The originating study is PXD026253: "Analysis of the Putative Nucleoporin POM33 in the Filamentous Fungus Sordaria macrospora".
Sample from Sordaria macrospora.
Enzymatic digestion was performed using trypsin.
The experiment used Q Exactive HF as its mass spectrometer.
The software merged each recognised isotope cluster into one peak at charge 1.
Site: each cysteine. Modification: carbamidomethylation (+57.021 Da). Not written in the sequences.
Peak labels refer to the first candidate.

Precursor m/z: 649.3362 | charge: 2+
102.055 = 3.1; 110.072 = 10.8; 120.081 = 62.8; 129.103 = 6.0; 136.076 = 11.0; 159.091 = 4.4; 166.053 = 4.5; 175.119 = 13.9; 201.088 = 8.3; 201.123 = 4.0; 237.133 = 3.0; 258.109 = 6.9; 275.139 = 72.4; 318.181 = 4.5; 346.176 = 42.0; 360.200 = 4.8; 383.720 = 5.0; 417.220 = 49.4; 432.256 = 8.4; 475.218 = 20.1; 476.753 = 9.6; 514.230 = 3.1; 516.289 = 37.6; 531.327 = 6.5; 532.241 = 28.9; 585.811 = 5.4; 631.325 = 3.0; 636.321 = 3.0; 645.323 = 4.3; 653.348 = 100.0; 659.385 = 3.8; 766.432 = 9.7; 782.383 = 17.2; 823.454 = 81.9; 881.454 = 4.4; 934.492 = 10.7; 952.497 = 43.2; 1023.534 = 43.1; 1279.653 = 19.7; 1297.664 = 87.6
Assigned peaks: 175.119 y1 +R, 360.200 y3 +GQ, 417.220 y4 +G, 516.289 y5 +V, 653.348 y6 +H, 766.432 y7 +I, 383.720 y7^2, 823.454 y8 +G, 952.497 y9 +E, 476.753 y9^2, 1023.534 y10 +A, 275.139 b2 +(fo)-VF, 346.176 b3 +A, 475.218 b4 +E, 532.241 b5 +G, 645.323 b6 +I, 782.383 b7 +H, 881.454 b8 +V, 636.321 y6-17, 934.492 y9-18, 514.230 b5-18, 318.181 a3, 1297.664 precursor, 201.088 internal AE, 237.133 internal HV, 258.109 internal AEG, 102.055 Imm-E, 110.072 Imm-H, 120.081 Imm-F
Match: (fo)-VFAEGIHVGGQR, 90%
Elemental formula: C57H88N18O17
Mass error: +0.3 ppm
Matched intensity: 91%
Protein: Profilin (SMACR_00958, A0A8S8ZRR2)
Location: 63-74
Protein's organism: Sordaria macrospora
Precursor neutral mass: 1296.658 Da